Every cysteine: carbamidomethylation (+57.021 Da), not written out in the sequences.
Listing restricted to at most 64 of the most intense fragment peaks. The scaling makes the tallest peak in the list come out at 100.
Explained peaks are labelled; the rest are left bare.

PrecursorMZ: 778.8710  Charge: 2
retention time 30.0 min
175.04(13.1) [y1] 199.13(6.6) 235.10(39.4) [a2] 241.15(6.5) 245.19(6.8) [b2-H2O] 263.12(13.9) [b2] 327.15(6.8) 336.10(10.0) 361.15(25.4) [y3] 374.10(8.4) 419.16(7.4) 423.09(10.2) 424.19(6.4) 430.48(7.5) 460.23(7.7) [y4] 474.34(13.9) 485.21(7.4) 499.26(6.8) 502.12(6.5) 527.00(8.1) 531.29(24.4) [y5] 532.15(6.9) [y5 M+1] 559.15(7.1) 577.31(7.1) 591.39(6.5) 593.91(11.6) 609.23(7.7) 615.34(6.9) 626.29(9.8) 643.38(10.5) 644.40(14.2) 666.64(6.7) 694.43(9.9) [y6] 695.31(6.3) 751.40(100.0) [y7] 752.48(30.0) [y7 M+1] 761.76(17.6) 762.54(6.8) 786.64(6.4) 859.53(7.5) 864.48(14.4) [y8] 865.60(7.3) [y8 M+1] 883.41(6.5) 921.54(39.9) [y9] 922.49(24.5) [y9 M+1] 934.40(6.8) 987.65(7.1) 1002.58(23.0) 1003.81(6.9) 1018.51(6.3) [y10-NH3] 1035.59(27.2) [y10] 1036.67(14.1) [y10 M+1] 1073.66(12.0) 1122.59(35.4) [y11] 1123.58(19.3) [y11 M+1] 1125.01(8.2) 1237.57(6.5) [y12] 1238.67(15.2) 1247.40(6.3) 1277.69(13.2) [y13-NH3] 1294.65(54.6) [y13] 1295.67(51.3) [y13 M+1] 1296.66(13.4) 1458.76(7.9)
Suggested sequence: VYGDSNGIGYAVGER (0.99)
Modified residues: none
Molecular formula: C67H101N19O24
Calculated mass: 1555.7267 Da
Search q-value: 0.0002
Order not shown by the fragments: V1-Y2, G13-E14

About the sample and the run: Sample conditions: organism: enrichment culture (Acetobacterium wieringae and Comamonas sp.); material: cells; medium: H2/bicarbonate minimal medium; treatment: isoprene; time: 10 days. Proteins were cut into peptides with trypsin. Mass spectrometer Orbitrap Fusion Lumos, fragmentation HCD. The fragment scans are low resolution (about ±0.5 m/z).